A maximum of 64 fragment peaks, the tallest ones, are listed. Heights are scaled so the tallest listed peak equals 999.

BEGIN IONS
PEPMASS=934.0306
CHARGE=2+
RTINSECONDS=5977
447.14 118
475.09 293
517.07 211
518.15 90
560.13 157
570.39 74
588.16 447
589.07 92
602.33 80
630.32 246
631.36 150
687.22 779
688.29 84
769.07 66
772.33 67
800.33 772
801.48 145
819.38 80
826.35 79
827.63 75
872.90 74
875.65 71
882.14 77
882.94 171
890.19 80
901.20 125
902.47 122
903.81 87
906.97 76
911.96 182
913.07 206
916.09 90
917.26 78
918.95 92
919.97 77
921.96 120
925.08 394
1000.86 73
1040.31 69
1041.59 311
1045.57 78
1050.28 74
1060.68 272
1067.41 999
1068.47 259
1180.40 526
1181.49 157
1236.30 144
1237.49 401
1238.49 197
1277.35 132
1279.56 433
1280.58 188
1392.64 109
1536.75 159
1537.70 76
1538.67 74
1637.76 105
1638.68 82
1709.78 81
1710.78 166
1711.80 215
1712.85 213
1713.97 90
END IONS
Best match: (+229.16)-TGSIVLPYIMSSTLR (0.90)
Mods: a TMT 6/10/11-plex tag on the N-terminus
Chemical formula: C81[13C]4H144N19[15N]O24S
Theoretical neutral mass: 1866.0488 Da
Matched intensity: 53%
Bonds covered: 5 of 14
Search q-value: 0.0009
Protein: Dedicator of cytokinesis protein 5 (DOCK5, Q9H7D0)
Position in protein: 1654-1668
Organism: Homo sapiens
Measured neutral mass: 1866.047 Da
Ion assignments:
* 447.14 = a3
* 475.09 = b3
* 560.13 = a4
* 588.16 = b4
* 589.07 = b4 M+1
* 687.22 = b5
* 688.29 = b5 M+1
* 772.33 = a6
* 800.33 = b6
* 801.48 = b6 M+1
* 925.08 = prec-H2O^2
* 1050.28 = y9-NH3
* 1067.41 = y9
* 1068.47 = y9 M+1
* 1180.40 = y10
* 1181.49 = y10 M+1
* 1279.56 = y11
* 1280.58 = y11 M+1
* 1392.64 = y12
* 1536.75 = y14
* 1537.70 = y14 M+1

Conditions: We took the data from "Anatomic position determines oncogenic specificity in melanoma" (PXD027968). Sample source (organism): Homo sapiens. Conditions of this sample: strain: WM3918; material: melanoma cells; genotype: CRKL overexpression; extract: anti-V5 immunoprecipitation; multiplexed groups: V5-tagged CRKL bait (6 replicates) and untagged CRKL control (5 replicates). Digested with trypsin. Acquisition details: instrument Orbitrap Fusion Lumos, fragmentation CID. Expect fragment mass errors of up to 0.5 m/z.